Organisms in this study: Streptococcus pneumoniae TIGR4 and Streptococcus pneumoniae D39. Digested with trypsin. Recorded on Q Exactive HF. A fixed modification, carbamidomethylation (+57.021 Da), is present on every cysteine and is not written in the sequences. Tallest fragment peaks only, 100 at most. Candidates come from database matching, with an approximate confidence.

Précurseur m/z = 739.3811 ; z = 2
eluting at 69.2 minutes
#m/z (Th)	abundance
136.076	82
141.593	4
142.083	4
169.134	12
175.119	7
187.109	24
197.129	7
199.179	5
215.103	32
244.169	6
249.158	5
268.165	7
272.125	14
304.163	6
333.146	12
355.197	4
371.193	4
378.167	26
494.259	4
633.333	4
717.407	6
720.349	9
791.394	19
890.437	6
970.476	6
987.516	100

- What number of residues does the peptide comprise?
  Its length is 13 residues.

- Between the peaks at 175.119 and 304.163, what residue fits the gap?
  The step is 129.044; glutamate (E) has residue mass 129.043 and matches it.

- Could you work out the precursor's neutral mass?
  The m/z less the proton mass (1.00728), all multiplied by 2, is 1476.748 Da.

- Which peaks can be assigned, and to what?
  y1 +R at 175.119 | y2 +E at 304.163 | y6 at 720.349 | y7 +A at 791.394 | y9 +PV at 987.516 | y9^2 at 494.259 | b2 +DV at 215.103 | b3 +Y at 378.167 | y9-NH3 at 970.476 | a2 at 187.109 | internal-PV-CO at 169.134 | internal-PV at 197.129 | internal-PVA at 268.165 | internal-PVAS at 355.197 | imm Y at 136.076

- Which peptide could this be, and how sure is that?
  DVYLPVASISEER - confident